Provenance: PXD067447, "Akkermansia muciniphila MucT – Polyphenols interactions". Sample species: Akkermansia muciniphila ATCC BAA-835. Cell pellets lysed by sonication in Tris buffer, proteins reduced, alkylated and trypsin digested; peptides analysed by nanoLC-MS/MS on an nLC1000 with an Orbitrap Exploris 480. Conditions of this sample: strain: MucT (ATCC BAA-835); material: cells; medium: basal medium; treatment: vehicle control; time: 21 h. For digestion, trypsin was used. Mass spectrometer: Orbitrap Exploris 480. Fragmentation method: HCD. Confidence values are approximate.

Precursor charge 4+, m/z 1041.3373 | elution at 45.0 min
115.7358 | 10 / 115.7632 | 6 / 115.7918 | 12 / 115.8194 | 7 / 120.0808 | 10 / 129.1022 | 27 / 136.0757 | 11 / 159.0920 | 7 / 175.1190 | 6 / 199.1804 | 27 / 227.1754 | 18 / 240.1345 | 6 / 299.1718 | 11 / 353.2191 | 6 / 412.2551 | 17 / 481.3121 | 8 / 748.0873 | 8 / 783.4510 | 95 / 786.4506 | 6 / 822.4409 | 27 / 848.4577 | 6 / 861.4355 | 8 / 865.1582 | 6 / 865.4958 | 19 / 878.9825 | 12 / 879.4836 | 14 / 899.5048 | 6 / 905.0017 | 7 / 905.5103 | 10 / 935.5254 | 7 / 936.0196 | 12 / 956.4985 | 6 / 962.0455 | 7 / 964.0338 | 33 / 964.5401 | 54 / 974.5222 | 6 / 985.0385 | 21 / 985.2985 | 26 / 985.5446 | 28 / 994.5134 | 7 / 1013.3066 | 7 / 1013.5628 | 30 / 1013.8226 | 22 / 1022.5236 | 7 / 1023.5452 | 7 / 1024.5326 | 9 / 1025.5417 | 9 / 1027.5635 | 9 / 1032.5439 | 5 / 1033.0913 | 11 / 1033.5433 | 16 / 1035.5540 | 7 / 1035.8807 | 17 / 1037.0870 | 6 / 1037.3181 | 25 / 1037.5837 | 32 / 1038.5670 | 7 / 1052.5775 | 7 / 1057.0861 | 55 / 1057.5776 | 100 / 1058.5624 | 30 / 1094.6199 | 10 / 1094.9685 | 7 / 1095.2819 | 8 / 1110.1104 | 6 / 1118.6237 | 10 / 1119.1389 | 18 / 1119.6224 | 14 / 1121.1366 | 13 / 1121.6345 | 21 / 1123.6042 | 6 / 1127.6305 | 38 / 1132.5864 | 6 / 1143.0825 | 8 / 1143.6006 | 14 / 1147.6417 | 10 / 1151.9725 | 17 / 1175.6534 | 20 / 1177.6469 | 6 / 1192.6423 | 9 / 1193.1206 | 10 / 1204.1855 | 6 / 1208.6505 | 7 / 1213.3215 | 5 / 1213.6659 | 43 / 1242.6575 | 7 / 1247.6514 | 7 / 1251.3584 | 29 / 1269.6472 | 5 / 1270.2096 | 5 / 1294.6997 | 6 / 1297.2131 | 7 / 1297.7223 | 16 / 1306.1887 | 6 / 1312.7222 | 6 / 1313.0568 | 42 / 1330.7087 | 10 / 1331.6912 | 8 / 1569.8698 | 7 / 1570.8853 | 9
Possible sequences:
- ILGQLNAGDLFRGLTPAALKWGILPAGHRINDPAPVFPR (90%)
Chemical formula: C193H305N55O48 | Error: +2.0 ppm | Bonds covered: 14 of 38 | Residues the ladder does not order: G3-Q4, N6-T15, P16-A18, P25-D32, P33-F37
Peak annotations:
120.0808	imm(F)
159.0920	imm(W)
175.1190	y1
199.1804	a2
227.1754	b2
240.1345	internal PAA
299.1718	internal LGQ
353.2191	internal PAAL
412.2551	b4
481.3121	internal PAALK
783.4510	y7
822.4409	y15^2
865.1582	y24^3
878.9825	y16^2
879.4836	y16^2 M+1
905.0017	b18^2
905.5103	b18^2 M+1
935.5254	y17^2
936.0196	y17^2 M+1
964.0338	y18^2
964.5401	y18^2 M+1
994.5134	y9-18
1037.0870	precursor-17^4
1057.0861	y19^2
1110.1104	b21-17^2
1118.6237	b21^2
1121.1366	y20^2
1121.6345	y20^2 M+1
1204.1855	y22-18^2
1213.3215	y34^3
1297.2131	y24^2
1297.7223	b37^3
1312.7222	y37^3
1569.8698	b15
1570.8853	b15 M+1